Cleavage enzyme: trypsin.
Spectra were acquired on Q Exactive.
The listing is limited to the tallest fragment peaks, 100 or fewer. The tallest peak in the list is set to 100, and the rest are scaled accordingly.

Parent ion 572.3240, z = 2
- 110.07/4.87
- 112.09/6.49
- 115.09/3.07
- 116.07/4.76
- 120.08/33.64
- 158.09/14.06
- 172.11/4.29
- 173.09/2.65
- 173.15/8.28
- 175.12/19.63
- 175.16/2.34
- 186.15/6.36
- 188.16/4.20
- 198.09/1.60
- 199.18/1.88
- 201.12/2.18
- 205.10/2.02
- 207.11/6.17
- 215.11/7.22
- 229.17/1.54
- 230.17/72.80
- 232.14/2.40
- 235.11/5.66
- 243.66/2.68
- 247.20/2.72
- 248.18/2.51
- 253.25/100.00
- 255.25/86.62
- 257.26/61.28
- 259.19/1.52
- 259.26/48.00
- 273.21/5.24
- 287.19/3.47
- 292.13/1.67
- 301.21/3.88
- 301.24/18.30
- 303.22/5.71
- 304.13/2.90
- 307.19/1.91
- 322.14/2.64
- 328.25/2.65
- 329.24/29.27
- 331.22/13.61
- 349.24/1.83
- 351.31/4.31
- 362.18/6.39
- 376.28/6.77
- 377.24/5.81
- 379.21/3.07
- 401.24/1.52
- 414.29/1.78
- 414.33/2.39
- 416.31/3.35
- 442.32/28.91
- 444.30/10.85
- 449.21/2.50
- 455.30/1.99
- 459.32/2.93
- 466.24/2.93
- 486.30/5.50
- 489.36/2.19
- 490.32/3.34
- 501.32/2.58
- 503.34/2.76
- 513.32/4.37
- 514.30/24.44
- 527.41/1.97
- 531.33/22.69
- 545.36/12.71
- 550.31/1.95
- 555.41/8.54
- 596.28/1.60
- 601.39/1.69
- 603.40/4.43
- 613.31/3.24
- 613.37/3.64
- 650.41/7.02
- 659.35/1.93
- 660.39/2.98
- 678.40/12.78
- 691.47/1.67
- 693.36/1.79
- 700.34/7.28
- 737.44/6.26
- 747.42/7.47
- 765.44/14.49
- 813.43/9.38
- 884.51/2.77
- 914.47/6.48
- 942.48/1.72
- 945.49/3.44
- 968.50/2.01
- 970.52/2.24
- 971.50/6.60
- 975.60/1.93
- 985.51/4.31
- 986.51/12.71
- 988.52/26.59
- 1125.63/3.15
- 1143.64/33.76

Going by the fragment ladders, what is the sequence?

Precursor record: m/z 572.3240 | charge 2+ | neutral mass 1142.633 Da.

Start at 19.018 (water plus a proton) and follow the y series from the C-terminus:
y1 175.12: +156.10 = R
y2 232.14: +57.02 = G
y3 379.21: +147.07 = F
y4 466.24: +87.03 = S
y5 613.31: +147.07 = F
y6 700.34: +87.03 = S
y7 813.43: +113.09 = L/I
MH+ exceeds the last y ion by 330.21, corresponding to T with the terminal +229.16

Reading the b ions from the N-terminus, with a proton (1.007) as the start:
b1 331.22: +330.21 = T with the terminal +229.16
b2 444.30: +113.08 = L/I
b3 531.33: +87.03 = S
b4 678.40: +147.07 = F
b5 765.44: +87.04 = S
Interval from the last b ion to the full peptide (MH+ less H2O): 360.19 = a gap, left open

Sequence matched: [TMT6plex]-TLSFSFGR (theoretical mass 1142.629 Da). The steps do not tell L from I, so the letters chosen there are not shown by the ladders.

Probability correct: 99%
Fragment assignments: [(112.09, "immonium R-NH3"), (120.08, "immonium F"), (158.09, "y1-NH3"), (175.12, "y1"), (215.11, "y2-NH3"), (230.17, "tag ion"), (232.14, "y2"), (292.13, "int SFG"), (303.22, "a1"), (304.13, "int SFS-H2O"), (322.14, "int SFS"), (331.22, "b1"), (362.18, "y3-NH3"), (379.21, "y3"), (416.31, "a2"), (444.30, "b2"), (449.21, "y4-NH3"), (466.24, "y4"), (503.34, "a3"), (513.32, "b3-H2O"), (531.33, "b3"), (596.28, "y5-NH3"), (613.31, "y5"), (650.41, "a4"), (660.39, "b4-H2O"), (678.40, "b4"), (700.34, "y6"), (737.44, "a5"), (747.42, "b5-H2O"), (765.44, "b5"), (813.43, "y7"), (1143.64, "prec")]